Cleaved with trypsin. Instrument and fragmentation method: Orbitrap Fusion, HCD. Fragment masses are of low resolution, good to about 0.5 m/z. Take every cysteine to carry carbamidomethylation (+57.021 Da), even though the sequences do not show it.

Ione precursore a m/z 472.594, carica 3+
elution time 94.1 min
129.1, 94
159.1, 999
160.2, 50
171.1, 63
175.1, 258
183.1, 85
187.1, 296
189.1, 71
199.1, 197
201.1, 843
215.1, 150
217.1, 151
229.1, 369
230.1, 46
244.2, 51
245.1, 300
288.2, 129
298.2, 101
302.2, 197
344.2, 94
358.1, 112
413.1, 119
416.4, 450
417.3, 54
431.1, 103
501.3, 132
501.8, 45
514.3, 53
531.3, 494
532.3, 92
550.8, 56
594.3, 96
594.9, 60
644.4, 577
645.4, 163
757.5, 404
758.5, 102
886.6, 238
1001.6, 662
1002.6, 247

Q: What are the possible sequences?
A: VESVDELIDKLR
Confidence: near certain
Other possibilities: nothing close

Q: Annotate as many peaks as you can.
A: 175.1 y1; 201.1 a2; 229.1 b2; 288.2 y2; 298.2 b3-H2O; 416.4 y3; 417.3 y3 isotope; 501.8 y8^2+; 514.3 y4-NH3; 531.3 y4; 532.3 y4 isotope; 550.8 y9^2+; 594.3 y10^2+; 644.4 y5; 645.4 y5 isotope; 757.5 y6; 758.5 y6 isotope; 886.6 y7; 1001.6 y8; 1002.6 y8 isotope

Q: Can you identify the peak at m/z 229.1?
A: The signal at m/z 229.1 is annotated b2: the first 2 residues (VE), charge 1+.

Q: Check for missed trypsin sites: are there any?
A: Cleavage did not occur after K10; the total is 1.